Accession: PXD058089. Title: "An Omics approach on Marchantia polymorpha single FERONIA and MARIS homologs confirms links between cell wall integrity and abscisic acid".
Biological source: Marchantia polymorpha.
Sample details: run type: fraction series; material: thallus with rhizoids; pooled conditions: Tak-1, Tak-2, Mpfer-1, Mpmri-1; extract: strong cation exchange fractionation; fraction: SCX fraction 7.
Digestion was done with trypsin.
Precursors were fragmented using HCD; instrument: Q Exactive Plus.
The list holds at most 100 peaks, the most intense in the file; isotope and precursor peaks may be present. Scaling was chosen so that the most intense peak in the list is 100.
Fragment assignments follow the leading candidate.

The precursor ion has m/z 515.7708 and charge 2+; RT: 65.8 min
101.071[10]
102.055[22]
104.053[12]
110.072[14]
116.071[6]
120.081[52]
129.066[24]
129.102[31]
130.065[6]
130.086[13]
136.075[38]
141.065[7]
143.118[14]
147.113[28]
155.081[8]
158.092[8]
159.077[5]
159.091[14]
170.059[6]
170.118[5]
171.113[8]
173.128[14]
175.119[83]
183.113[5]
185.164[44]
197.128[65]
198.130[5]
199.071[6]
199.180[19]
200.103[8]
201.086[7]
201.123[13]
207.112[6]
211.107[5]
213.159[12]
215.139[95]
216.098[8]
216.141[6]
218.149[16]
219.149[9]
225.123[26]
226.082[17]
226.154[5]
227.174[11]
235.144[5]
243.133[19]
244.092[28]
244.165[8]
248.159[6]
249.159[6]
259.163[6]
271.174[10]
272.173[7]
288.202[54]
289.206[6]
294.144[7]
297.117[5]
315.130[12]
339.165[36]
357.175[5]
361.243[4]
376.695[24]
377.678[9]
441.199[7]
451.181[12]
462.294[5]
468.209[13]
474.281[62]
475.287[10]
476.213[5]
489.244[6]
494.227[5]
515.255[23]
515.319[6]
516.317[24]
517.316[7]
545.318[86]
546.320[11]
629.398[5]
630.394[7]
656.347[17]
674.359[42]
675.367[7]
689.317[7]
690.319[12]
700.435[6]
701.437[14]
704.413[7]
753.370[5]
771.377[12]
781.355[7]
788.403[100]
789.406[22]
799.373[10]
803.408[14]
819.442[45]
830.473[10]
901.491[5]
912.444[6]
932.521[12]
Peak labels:
- 175.12: y1
- 288.20: y2
- 474.28: y3
- 545.32: y4
- 674.36: y5
- 788.40: y6
- 901.49: y7
- 243.13: b2
- 357.18: b3
- 158.09: y1-17
- 271.17: y2-17
- 656.35: y5-18
- 771.38: y6-17
- 225.12: b2-18
- 339.17: b3-18
- 468.21: b4-18
- 102.06: a1
- 215.14: a2
- 201.09: internal EA
- 216.10: internal NE-28
- 226.08: internal NE-18
- 244.09: internal NE
- 297.12: internal NEA-18
- 315.13: internal NEA
- 159.09: imm. W
- 216.14: a2+i
- 289.21: y2+i
- 475.29: y3+i
- 546.32: y4+i
- 675.37: y5+i
- 789.41: y6+i
Top candidate: ELNEAWLR (very strong)
Formula: C46H71N13O14
Mass error: +2.6 ppm
Share of listed intensity explained: 49%
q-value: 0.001
Order not shown by the fragments: none